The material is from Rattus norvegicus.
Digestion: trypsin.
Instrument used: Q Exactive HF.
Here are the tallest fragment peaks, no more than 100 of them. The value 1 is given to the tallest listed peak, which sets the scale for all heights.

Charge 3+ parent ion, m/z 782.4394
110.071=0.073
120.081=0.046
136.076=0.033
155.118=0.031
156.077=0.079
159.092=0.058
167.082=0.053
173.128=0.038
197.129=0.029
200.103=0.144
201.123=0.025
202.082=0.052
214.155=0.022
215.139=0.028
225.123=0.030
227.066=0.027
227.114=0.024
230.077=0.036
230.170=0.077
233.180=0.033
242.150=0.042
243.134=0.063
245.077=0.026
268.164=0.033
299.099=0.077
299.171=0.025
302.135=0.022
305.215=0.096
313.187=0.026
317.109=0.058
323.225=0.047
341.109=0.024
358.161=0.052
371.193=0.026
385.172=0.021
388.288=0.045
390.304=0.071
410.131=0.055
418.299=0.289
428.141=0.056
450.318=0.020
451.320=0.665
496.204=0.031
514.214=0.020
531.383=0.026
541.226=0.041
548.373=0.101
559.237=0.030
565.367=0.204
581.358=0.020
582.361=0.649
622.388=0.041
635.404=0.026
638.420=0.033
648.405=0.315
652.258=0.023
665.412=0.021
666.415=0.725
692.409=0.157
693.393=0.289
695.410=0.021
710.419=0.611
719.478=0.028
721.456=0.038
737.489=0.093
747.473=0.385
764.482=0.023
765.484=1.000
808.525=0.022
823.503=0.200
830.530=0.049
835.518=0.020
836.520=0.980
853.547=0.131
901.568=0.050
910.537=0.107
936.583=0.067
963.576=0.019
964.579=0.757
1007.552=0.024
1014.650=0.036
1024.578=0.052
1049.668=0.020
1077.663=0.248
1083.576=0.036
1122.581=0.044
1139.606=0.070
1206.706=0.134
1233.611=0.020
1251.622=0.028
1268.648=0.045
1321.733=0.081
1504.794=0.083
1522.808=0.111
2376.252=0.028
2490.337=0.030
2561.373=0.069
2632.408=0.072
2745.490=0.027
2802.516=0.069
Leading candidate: [TMTpro]-IFTVAQLEDNSIQMK[TMTpro]
ID confidence: high
Modified residues: a TMTpro tag on the N-terminus and a TMTpro tag on K15
Error: +0.3 ppm
Protein: RCG27287, isoform CRA_a (Slc12a6, A6HP46)
Protein's organism: Rattus norvegicus
Stretches of unproven order: none
Explained peaks:
  120.081 Imm-F
  173.128 int(TV-CO)
  200.103 int(AQ)
  201.123 int(TV)
  202.082 int(NS)
  214.155 int(QL-CO)
  215.139 int(LE-CO)
  225.123 int(LE-H2O)
  227.066 int(ED-H2O)
  230.077 int(DN)
  242.150 int(QL)
  243.134 int(LE)
  245.077 int(ED)
  299.099 int(DNS-H2O)
  299.171 int(VAQ)
  305.215 whole tag
  313.187 int(AQL)
  317.109 int(DNS)
  358.161 int(LED)
  371.193 int(QLE)
  390.304 a1
  418.299 b1
  451.320 y1
  565.367 b2
  582.361 y2
  638.420 a3
  648.405 b3-H2O
  666.415 b3
  692.409 y3-H2O
  693.393 y3-NH3
  710.419 y3
  737.489 a4
  747.473 b4-H2O
  765.484 b4
  808.525 a5
  823.503 y4
  836.520 b5
  910.537 y5
  936.583 a6
  964.579 b6
  1007.552 y6-NH3
  1024.578 y6
  1049.668 a7
  1077.663 b7
  1122.581 y7-NH3
  1139.606 y7
  1206.706 b8
  1251.622 y8-NH3
  1268.648 y8
  1321.733 b9
  1504.794 b11-H2O
  1522.808 b11